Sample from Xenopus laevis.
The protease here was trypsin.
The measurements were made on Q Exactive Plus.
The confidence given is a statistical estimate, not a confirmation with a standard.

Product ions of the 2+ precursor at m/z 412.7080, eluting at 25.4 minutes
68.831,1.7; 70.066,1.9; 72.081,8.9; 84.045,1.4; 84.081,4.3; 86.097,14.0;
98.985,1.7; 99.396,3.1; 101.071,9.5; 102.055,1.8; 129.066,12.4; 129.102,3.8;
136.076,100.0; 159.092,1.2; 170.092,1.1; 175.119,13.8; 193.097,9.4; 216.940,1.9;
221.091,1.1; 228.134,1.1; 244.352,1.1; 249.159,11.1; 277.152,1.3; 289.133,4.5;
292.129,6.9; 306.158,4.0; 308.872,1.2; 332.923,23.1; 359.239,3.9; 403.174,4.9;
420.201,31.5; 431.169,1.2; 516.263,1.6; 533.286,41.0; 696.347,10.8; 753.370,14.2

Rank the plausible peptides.
AGYLNMR 99%

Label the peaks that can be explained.
immonium L/I (86.10) | a2 (101.07) | b2 (129.07) | immonium Y (136.08) | y1 (175.12) | internal-GY-CO (193.10) | internal-GY (221.09) | internal-LN (228.13) | y2-NH3 (289.13) | b3 (292.13) | y2 (306.16) | y3-NH3 (403.17) | y3 (420.20) | y4-NH3 (516.26) | y4 (533.29) | y5 (696.35) | y6 (753.37)

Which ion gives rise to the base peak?
That's immonium Y at m/z 136.076, in other words the immonium ion of tyrosine.

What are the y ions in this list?
y1, y2, y3, y4, y5 and y6.

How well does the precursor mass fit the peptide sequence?
Compared with the calculated m/z (412.7078), the error amounts to +0.5 ppm.